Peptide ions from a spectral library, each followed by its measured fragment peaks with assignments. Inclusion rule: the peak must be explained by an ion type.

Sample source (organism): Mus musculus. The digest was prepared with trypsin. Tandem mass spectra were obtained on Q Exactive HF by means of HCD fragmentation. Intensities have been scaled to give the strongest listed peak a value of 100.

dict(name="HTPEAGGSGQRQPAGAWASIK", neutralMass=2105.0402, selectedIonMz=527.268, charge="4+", mass_to_charge=np.array([102.056,110.072,129.102,130.086,147.113,159.092,201.123,239.114,268.627,297.137,347.229,418.266,450.750,465.209,518.236,536.247,575.259,594.781,603.784,604.349,632.279,650.285,685.372,728.884,732.405,757.397,757.901,785.909,803.443]), I=np.array([18,47,38,24,49,38,24,100,25,17,26,26,15,68,24,19,14,42,58,24,15,15,42,22,100,17,18,26,15]), label=["Imm-E","Imm-H","y(1)-H2O","y(1)-NH3","y(1)","Imm-W","y(4)-NH3²⁺","b(2)","b(5)²⁺","b(6)²⁺","y(3)","y(4)","y(9)²⁺","b(4)","b(5)-H2O","b(5)","b(6)-H2O","b(12)-H2O²⁺","b(12)²⁺","y(5)","b(7)-H2O","b(7)","y(13)²⁺","y(14)²⁺","y(7)","y(15)²⁺","y(15)²⁺ iso1","y(16)²⁺","y(8)"])
Confidence in the match: near certain

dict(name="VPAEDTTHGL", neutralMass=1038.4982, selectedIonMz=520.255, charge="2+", mass_to_charge=np.array([102.055,110.072,169.133,197.128,326.183,470.722,528.279,643.304,772.347,843.382,940.442]), I=np.array([11,54,14,15,22,100,10,13,25,50,12]), label=["Imm-E","Imm-H","a(2)","b(2)","y(3)","y(9)²⁺","y(5)","y(6)","y(7)","y(8)","y(9)"])
Confidence in the match: near certain